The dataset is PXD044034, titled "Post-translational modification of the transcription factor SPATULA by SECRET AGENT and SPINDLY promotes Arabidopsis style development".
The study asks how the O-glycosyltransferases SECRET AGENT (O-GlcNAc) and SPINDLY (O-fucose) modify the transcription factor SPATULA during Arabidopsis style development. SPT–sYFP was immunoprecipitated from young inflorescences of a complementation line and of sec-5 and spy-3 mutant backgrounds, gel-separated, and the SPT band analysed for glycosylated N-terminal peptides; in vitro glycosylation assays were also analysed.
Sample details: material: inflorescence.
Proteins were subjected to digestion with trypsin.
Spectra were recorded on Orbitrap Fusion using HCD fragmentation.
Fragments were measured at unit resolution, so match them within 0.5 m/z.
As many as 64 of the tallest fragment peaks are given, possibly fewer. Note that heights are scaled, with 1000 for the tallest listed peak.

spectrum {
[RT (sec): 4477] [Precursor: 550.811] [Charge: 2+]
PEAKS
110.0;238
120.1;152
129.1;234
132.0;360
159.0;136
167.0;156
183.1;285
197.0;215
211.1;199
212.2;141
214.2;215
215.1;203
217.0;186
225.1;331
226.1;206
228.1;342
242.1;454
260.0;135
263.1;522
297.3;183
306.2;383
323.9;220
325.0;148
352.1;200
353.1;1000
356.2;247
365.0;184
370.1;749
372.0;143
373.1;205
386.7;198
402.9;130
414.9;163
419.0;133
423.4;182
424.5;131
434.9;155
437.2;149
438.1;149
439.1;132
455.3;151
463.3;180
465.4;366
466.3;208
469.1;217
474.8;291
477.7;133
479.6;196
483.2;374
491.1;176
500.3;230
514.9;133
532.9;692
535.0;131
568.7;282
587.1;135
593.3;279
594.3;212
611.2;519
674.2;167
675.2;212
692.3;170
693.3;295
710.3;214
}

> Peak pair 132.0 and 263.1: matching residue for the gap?
The difference is 131.1, which corresponds to methionine (M), residue mass 131.0.

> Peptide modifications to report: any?
No, there is none to report.

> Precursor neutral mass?
(m/z − 1.00728) × 2 = 1099.607 Da.

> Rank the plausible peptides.
1. QLQLQVQML [99%]

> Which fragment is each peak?
132.0: y1+, 225.1: b2-NH3+, 242.1: b2+, 263.1: y2+, 352.1: b3-H2O+, 353.1: b3-NH3+, 370.1: b3+, 373.1: y3-H2O+, 483.2: b4+, 611.2: b5+, 692.3: b6-H2O+, 693.3: b6-NH3+, 710.3: b6+